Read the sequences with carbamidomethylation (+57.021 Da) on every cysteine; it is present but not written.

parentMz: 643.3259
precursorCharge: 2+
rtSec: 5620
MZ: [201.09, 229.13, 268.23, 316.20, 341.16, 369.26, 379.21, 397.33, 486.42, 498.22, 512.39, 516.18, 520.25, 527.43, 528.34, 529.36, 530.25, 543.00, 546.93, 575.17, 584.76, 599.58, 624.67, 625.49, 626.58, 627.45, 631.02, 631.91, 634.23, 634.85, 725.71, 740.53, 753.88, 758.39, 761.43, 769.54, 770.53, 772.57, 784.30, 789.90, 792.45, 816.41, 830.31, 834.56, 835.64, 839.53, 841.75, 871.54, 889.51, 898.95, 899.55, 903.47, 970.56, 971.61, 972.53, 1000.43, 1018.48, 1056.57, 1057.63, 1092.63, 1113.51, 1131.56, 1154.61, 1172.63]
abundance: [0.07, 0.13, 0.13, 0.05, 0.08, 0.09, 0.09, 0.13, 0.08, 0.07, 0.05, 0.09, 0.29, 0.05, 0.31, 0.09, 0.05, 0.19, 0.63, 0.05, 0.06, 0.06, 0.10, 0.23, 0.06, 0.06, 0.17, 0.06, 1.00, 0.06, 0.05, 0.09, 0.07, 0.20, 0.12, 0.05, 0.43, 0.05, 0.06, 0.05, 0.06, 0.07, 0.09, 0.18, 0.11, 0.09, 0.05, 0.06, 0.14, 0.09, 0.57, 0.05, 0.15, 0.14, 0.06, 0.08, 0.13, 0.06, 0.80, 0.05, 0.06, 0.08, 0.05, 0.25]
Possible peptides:
  IDSAEEIMELK[Label:13C(6)15N(2)]	very high, 99%
Calculated mass: 1284.6363 Da
Error: +0.8 ppm
Cleavages seen: 9 of 10
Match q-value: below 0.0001
Protein: NH(3)-dependent NAD(+) synthetase (nadE, A6QIE0)
Residues: 18-28
Order taken from the database: E6-I7
Fragment ions:
y2	268.23
y3	397.33
y4	528.34
y6	770.53
y7	899.55
y8	970.56
y9	1057.63
y10	1172.63
b2	229.13
b3	316.20
b5	516.18
b7	758.39
b8	889.51
b9	1018.48
b10	1131.56
y3-H2O	379.21
y10-H2O	1154.61
b4-H2O	369.26
b5-H2O	498.22
b8-H2O	871.54
b9-H2O	1000.43
b10-H2O	1113.51
a2	201.09
precursor-H2O²⁺	634.23

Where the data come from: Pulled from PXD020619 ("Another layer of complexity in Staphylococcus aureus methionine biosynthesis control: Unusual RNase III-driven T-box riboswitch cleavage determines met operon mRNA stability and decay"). The analysed material came from Staphylococcus aureus subsp. aureus str. Newman. The protease used was trypsin. These are CID spectra. Fragment masses are of low resolution, good to about 0.5 m/z.